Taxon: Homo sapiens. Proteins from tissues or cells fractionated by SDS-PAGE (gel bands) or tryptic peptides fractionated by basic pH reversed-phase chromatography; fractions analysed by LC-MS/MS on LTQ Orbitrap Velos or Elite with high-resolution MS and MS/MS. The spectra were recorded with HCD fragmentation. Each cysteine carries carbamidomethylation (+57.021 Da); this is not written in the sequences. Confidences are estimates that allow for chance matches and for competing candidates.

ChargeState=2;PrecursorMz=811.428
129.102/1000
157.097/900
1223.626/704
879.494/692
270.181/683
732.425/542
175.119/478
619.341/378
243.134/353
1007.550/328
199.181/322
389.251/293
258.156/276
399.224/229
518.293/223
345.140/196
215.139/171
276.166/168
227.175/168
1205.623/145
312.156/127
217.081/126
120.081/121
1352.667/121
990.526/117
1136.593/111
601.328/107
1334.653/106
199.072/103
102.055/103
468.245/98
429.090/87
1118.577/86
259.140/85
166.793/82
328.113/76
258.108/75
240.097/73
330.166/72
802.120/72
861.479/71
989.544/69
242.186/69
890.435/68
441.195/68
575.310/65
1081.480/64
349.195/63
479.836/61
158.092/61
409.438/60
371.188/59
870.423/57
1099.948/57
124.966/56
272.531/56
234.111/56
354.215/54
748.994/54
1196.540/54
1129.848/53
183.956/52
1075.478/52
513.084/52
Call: [Carbamyl]-LLESEQFLTELTR (almost certain, 99%)
PTMs: carbamylation on the N-terminus | Elemental formula: C71H116N18O25 | Backbone bonds with an ion: 12 of 12 | Measured neutral mass: 1620.841 Da | Order not fixed by the main ion series: none
Peak identities:
102.055  E immonium
120.081  F immonium
129.102  a1
157.097  b1
158.092  y1-NH3
175.119  y1
199.072  ES-H2O internal
215.139  LT internal
217.081  ES internal
240.097  EQ-H2O internal
242.186  a2
243.134  LE internal
258.108  EQ internal
258.156  y2-H2O
259.140  y2-NH3
270.181  b2
276.166  y2
312.156  LES-H2O internal
330.166  LES internal
345.140  SEQ internal
389.251  y3
399.224  b3
468.245  b4-H2O
518.293  y4
601.328  y5-H2O
619.341  y5
732.425  y6
861.479  y7-H2O
879.494  y7
989.544  y8-H2O
990.526  y8-NH3
1007.550  y8
1118.577  y9-H2O
1136.593  y9
1205.623  y10-H2O
1223.626  y10
1334.653  y11-H2O
1352.667  y11